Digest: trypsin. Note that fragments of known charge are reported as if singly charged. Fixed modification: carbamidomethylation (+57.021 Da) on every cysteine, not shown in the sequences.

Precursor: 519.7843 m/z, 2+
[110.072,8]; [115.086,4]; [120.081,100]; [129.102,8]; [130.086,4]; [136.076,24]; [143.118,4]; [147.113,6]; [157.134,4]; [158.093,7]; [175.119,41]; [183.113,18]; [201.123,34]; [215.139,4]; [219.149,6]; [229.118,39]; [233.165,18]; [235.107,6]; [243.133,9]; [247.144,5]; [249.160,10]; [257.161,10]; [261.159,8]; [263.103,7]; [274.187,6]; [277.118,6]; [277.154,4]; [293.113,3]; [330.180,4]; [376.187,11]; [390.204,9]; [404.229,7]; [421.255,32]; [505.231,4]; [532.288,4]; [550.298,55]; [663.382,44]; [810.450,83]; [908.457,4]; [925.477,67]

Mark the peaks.
175.119 = y1+ +R | 274.187 = y2+ +V | 421.255 = y3+ +F | 550.298 = y4+ +E | 663.382 = y5+ +L | 810.450 = y6+ +F | 925.477 = y7+ +D | 229.118 = b2+ +ID | 376.187 = b3+ +F | 158.093 = y1-NH3+ | 257.161 = y2-NH3+ | 404.229 = y3-NH3+ | 532.288 = y4-H2O+ | 908.457 = y7-NH3+ | 201.123 = a2+ | 215.139 = internal LE-CO | 219.149 = internal FV-CO | 233.165 = internal FL-CO | 235.107 = internal DF-CO | 243.133 = internal LE | 247.144 = internal FV | 261.159 = internal FL | 263.103 = internal DF | 277.118 = internal EF | 390.204 = internal FLE | 505.231 = internal DFLE | 120.081 = imm. F

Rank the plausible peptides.
IDFLEFVR
Assignment confidence: 99%

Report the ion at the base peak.
m/z 120.081, ion imm. F, the immonium ion of phenylalanine.

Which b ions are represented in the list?
b2 and b3.

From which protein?
Uncharacterized protein LOC118274847 isoform X1 (LOC118274847, A0A9R0DCX3, Spodoptera frugiperda), residues 267 to 274; number of other genes with the same peptide: 2.

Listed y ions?
y1, y2, y3, y4, y5, y6 and y7.